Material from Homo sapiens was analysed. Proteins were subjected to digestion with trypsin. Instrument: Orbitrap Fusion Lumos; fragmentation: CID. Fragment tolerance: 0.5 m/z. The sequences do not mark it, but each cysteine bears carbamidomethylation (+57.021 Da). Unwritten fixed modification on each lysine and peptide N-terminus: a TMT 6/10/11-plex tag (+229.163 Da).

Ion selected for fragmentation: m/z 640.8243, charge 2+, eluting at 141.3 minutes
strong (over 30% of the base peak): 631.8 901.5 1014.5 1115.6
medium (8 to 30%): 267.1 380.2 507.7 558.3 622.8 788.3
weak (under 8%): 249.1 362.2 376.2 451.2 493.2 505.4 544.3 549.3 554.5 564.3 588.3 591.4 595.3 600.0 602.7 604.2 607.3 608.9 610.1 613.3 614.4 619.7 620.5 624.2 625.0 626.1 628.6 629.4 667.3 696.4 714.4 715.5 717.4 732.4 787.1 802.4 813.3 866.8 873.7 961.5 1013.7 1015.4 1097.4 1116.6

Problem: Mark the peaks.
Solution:
267.1,y2+
380.2,y3+
493.2,y4+
788.3,b5+
901.5,b6+
1014.5,b7+
1115.6,b8+
249.1,y2-H2O+
362.2,y3-H2O+
631.8,p-H2O++
1015.4,b7+ M+1
1116.6,b8+ M+1

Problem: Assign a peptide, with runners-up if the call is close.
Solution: GWDEALLTM[+15.9949] (99%)

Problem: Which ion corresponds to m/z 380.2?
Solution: The peak at m/z 380.2 is assigned to y3+, which represents the last 3 residues (LTM), charge 1+.